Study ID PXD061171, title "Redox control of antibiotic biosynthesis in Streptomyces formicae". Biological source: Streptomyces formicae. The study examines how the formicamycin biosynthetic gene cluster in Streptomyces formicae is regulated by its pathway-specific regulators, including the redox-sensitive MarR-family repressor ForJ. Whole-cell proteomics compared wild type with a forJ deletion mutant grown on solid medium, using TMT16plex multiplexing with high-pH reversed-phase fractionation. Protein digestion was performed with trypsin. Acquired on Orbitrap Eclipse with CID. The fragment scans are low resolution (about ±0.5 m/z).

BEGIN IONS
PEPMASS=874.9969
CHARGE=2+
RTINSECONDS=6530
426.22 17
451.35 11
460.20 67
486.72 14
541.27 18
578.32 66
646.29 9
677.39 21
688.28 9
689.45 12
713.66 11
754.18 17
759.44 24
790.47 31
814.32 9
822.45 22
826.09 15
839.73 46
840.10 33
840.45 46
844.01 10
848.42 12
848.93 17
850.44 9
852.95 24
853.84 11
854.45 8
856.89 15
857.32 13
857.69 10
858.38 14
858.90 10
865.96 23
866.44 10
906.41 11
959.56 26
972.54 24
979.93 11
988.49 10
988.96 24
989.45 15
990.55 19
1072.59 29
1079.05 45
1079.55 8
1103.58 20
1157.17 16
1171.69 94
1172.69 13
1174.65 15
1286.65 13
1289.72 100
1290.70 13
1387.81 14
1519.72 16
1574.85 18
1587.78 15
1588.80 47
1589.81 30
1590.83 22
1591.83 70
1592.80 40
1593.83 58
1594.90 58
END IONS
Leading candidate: [TMTpro]-GTDVLTVLADWVR
Conf.: 99%
Mods: a TMTpro tag on the N-terminus | Calculated monoisotopic mass: 1747.9793 Da | Bond coverage: 11 of 12 | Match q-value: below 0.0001 | Source protein: Transcription antitermination protein NusB (nusB, A0A291Q3I6) | Location: 22-34 | Taxon: Streptomyces formicae
Labelled peaks:
| m/z | ion |
|---|---|
| 460.20 | y3 |
| 578.32 | b3 |
| 646.29 | y5 |
| 677.39 | b4 |
| 759.44 | y6 |
| 790.47 | b5 |
| 858.38 | y7 |
| 865.96 | precursor-H2O^2+ |
| 959.56 | y8 |
| 972.54 | b7-H2O |
| 990.55 | b7 |
| 1072.59 | y9 |
| 1103.58 | b8 |
| 1171.69 | y10 |
| 1172.69 | y10 iso1 |
| 1174.65 | b9 |
| 1286.65 | y11 |
| 1289.72 | b10 |
| 1290.70 | b10 iso1 |
| 1387.81 | y12 |
| 1574.85 | b12 |